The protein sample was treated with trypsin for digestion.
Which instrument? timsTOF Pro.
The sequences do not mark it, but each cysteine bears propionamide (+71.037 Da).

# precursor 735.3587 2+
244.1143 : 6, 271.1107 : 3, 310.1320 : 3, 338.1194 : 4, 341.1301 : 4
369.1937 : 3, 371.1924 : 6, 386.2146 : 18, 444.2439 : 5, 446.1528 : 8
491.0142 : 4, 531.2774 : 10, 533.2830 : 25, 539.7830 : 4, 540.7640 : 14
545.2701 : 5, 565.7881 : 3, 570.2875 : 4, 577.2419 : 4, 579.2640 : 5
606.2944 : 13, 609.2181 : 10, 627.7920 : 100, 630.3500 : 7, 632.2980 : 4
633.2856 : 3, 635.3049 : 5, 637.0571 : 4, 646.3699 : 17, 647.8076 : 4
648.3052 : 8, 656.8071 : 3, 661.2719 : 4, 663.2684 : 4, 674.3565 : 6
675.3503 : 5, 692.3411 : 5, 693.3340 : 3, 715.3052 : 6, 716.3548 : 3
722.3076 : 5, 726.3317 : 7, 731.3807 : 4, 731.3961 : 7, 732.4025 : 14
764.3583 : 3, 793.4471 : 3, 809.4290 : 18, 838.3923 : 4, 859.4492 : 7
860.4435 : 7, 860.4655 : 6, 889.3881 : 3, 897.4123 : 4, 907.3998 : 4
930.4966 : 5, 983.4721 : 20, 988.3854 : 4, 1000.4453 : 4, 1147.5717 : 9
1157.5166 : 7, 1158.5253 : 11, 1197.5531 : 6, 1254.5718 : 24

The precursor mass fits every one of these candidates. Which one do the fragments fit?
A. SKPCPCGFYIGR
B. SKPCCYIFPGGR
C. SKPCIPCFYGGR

Best fit: B
Tally of matched b and y ions: 6 for A, 11 for B and 6 for C.

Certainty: 0.99
Annotated peaks:
y4-NH3: 369.1937
y4: 386.2146
internal PCC: 446.1528
y5: 533.2830
y9 2+: 579.2640
internal PCCY: 609.2181
y10 2+: 627.7920
a5: 633.2856
y6: 646.3699
b11 2+: 648.3052
b5: 661.2719
y7: 809.4290
y8: 983.4721
y9: 1157.5166
y10: 1254.5718